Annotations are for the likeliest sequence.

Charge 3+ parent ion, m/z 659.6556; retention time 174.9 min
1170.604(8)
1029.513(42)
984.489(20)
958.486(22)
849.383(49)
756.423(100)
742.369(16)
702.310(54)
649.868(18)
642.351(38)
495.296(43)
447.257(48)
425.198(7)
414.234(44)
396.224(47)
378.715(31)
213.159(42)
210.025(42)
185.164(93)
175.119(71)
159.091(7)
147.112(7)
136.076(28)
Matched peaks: 175.119 y1 +R, 756.423 y6, 378.715 y6 2+, 958.486 y8 +SD, 1029.513 y9 +A, 702.310 b5, 849.383 b6 +F, 425.198 b6 2+, 642.351 y5-NH3, 159.091 W immonium
What it could be:
1. RMNWNFVASDPELIER - 90%
Elemental formula: C87H133N25O26S; Theoretical neutral mass: 1975.9574 Da; Error: -6.3 ppm; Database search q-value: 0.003; Source protein: Pirin family protein (PP_4177, Q88FC1); Residues: 254-269; Stretches of unproven order: R1-N5, S9-D10, P11-E15

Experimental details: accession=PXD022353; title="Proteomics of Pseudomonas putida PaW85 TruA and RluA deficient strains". Species: Pseudomonas putida KT2440. Experimental condition: strain: PaW85 (KT2440 isogenic); material: whole cells; genotype: wild type; medium: M9 glucose + casamino acids; time: mid-log phase. Digestion: trypsin. Spectrometer: LTQ Orbitrap XL.